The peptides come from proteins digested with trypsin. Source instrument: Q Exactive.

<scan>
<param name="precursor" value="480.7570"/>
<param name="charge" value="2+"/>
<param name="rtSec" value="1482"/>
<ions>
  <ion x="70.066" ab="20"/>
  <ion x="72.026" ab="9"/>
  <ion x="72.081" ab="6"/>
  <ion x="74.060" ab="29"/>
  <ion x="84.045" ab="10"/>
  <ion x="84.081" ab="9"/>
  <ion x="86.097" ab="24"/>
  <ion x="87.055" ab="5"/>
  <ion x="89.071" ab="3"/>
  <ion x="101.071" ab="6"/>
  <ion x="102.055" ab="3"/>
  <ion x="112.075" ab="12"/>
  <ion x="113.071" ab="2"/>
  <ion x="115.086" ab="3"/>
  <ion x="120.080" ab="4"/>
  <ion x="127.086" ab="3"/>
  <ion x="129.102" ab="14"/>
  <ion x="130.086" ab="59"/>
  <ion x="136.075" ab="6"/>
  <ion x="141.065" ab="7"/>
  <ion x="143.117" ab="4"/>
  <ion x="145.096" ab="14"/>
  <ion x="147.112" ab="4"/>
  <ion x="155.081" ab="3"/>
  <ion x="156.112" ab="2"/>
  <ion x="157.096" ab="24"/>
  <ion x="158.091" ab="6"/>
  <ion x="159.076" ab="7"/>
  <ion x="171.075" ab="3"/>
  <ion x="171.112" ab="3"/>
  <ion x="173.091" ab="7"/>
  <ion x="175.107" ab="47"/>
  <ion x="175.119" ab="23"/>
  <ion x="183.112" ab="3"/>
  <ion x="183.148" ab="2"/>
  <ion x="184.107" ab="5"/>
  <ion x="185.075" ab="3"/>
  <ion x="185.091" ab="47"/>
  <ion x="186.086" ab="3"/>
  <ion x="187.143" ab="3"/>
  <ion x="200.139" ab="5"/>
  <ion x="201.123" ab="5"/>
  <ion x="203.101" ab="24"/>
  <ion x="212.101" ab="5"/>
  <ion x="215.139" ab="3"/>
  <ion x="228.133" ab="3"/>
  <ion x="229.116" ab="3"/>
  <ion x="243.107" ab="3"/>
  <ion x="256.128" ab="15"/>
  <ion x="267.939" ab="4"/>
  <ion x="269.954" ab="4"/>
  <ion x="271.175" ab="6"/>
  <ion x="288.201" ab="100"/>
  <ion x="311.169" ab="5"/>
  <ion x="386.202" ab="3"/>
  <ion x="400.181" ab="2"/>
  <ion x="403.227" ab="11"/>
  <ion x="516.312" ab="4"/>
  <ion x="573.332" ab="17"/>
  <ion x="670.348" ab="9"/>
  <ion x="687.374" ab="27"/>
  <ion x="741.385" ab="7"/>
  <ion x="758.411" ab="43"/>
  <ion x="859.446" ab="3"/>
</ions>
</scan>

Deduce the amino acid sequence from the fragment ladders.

Precursor record: m/z 480.7570 | charge 2+ | neutral mass 959.499 Da.

y ions: C-terminus first, starting mass water plus a proton (19.018):
y1 175.119: +156.101 = R
y2 288.201: +113.082 = L/I
y3 403.227: +115.026 = D
y4 516.312: +113.085 = L/I
y5 573.332: +57.020 = G
y6 687.374: +114.042 = N
y7 758.411: +71.037 = A
From the last y ion to the whole peptide (MH+): 202.10 = possibly A + M, or C + V, or T + T

Combined: <202.10>ANGLDLR. These steps give only the mass of each gap. L stands for leucine or isoleucine, which have the same mass.

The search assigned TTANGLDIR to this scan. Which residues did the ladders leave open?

TT weighs 202.095, for the gap of 202.10.
Total: 959.504 Da calculated, 959.499 Da from the precursor.

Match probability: 99%
Peak annotations: 74.060: a1 | 86.097: imm L/I | 87.055: imm N | 143.117: int. GL-28 | 145.096: int. TA-28 | 155.081: int. TA-18 | 158.091: y1-17 | 171.112: int. GL | 173.091: int. TA | 175.107: a2 | 175.119: y1 | 185.091: b2-18 | 186.086: int. AN | 201.123: int. LD-28 | 203.101: b2 | 229.116: int. LD | 243.107: int. ANG | 256.128: b3-18 | 271.175: y2-17 | 288.201: y2 | 386.202: y3-17 | 400.181: int. NGLD | 403.227: y3 | 516.312: y4 | 573.332: y5 | 670.348: y6-17 | 687.374: y6 | 741.385: y7-17 | 758.411: y7